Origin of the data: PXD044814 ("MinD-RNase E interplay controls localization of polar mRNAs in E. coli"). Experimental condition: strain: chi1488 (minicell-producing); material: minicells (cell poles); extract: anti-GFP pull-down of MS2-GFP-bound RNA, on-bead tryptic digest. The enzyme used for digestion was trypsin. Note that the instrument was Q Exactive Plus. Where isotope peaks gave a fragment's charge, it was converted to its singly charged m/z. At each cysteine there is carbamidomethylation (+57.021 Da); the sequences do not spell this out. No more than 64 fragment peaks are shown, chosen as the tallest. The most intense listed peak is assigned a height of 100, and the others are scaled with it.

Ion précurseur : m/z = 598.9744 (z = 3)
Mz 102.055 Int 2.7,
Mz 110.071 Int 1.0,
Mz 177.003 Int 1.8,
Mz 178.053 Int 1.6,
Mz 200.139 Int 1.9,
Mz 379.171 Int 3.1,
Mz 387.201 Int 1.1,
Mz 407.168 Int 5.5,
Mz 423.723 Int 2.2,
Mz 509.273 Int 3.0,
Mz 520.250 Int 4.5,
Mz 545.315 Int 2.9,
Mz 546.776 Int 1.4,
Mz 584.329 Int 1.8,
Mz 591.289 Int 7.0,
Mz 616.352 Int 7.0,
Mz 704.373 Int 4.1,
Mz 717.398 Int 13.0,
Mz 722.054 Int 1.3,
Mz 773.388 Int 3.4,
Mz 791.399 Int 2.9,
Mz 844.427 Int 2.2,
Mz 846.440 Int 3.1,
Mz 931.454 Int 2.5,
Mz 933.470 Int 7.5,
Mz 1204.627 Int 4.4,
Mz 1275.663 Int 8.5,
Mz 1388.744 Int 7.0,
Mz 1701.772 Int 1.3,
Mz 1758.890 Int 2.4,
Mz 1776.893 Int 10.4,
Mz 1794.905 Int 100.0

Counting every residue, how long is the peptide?
18 amino acid residues.

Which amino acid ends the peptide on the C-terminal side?
K = lysine.

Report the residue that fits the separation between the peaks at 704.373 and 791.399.
The interval measures 87.026 and matches serine (S), residue mass 87.032.

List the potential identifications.
[Gln->pyro-Glu]-QASHLALSASETAQRGGK (99%)

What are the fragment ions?
102.055 is imm(E); 110.071 is imm(H); 379.171 is a_4; 387.201 is b_8-H2O²⁺; 407.168 is b_4; 423.723 is y_8²⁺; 509.273 is y_15³⁺; 520.250 is b_5; 545.315 is y_5; 591.289 is b_6; 616.352 is y_6; 704.373 is b_7; 717.398 is y_7; 773.388 is b_8-H2O; 791.399 is b_8; 844.427 is b_9-H2O; 846.440 is y_8; 931.454 is b_10-H2O; 933.470 is y_9; 1204.627 is y_12; 1275.663 is y_13; 1388.744 is y_14; 1794.905 is p